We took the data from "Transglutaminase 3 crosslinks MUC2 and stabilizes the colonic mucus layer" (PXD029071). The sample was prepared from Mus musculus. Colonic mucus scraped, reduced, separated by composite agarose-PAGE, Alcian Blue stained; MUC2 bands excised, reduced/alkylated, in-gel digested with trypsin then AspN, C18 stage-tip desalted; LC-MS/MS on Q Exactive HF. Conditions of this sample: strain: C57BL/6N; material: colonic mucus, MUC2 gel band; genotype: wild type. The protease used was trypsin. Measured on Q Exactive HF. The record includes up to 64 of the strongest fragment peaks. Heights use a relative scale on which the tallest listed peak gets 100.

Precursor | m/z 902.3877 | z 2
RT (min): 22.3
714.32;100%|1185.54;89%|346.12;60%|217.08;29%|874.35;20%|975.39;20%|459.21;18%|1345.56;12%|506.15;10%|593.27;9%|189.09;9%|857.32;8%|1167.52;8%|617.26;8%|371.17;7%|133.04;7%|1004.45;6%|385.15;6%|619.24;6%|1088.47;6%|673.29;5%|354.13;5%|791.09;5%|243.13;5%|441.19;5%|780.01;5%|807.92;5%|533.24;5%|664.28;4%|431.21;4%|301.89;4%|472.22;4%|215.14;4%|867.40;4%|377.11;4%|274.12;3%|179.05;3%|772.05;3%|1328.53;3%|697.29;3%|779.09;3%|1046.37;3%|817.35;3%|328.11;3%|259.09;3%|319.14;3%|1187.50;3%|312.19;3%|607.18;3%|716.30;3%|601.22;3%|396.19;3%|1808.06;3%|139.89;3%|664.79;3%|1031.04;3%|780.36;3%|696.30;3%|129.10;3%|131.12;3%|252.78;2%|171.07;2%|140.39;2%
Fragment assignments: {"319.14": "y2+", "617.26": "y5+", "714.32": "y6+", "874.35": "y7+", "975.39": "y8+", "1088.47": "y9+", "1185.54": "y10+", "593.27": "y10++", "1345.56": "y11+", "673.29": "y11++", "217.08": "b2+", "346.12": "b3+", "459.21": "b4+", "619.24": "b5+", "1187.50": "b10+", "696.30": "y6-H2O+", "697.29": "y6-NH3+", "857.32": "y7-NH3+", "1167.52": "y10-H2O+", "1328.53": "y11-NH3+", "664.28": "y11-H2O++", "328.11": "b3-H2O+", "441.19": "b4-H2O+", "601.22": "b5-H2O+", "189.09": "a2+", "215.14": "int(LT)", "243.13": "int(EL)", "259.09": "int(EE)", "274.12": "int(LC(+57.02))", "312.19": "int(PLT)", "371.17": "int(LC(+57.02)P)", "396.19": "int(PPNS)", "472.22": "int(C(+57.02)PLT)", "533.24": "int(PPNSH)", "133.04": "Imm-C(cam)"}
Suggested sequence: SEELC(+57.02)PLTC(+57.02)PPNSHY (prob. 0.99)
Chemical formula: C76H114N20O27S2
Explained intensity: 82%
Cleavages seen: 10 of 14
Specificity: one end was not made by the enzyme